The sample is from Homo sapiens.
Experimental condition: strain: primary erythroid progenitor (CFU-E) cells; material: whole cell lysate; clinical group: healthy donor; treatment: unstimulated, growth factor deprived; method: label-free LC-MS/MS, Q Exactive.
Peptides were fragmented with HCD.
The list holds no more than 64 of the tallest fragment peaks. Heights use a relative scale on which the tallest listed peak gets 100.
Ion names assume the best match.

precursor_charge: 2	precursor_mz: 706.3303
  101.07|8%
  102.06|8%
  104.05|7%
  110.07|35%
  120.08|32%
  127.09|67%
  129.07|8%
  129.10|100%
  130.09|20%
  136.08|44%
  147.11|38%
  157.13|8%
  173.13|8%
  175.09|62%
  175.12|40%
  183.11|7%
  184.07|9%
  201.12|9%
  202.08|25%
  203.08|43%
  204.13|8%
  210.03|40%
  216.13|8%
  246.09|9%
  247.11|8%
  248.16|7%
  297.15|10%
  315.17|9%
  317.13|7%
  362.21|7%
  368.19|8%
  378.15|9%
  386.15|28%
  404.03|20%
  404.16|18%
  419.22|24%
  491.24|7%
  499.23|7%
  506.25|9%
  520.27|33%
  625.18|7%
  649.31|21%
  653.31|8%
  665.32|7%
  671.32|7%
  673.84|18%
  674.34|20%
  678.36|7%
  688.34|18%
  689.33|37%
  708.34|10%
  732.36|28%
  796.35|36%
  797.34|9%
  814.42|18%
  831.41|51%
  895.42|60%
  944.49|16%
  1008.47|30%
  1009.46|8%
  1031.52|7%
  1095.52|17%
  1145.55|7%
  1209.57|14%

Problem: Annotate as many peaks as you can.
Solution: 129.10 [y1-H2O] | 175.09 [a2] | 895.42 [y8] | 831.41 [y8-CH4SO] | 203.08 [b2] | 147.11 [y1] | 796.35 [y7] | 520.27 [y5] | 386.15 [b4-H2O] | 419.22 [y4] | 649.31 [y6] | 130.09 [y1-NH3] | 404.16 [b4] | 1095.52 [y10] | 1209.57 [y11] | 297.15 [int NSI-H2O] | 315.17 [int NSI] | 102.06 [imm(E)] | 499.23 [b5-H2O] | 104.05 [imm(M)] | 317.13 [b3] | 248.16 [y2] | 362.21 [y3]

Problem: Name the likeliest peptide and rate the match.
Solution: AMNSIVM[Oxidation]ETGNTK
Match probability: 99%

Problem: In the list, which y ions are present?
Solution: y1, y2, y3, y4, y5, y6, y7, y8, y10 and y11.

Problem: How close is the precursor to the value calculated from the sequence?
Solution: The calculated value is m/z 706.3314, and the resulting error is -1.6 ppm.

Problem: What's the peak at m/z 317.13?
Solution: The signal at m/z 317.13 corresponds to b3, namely the first 3 residues (AMN), charge 1+.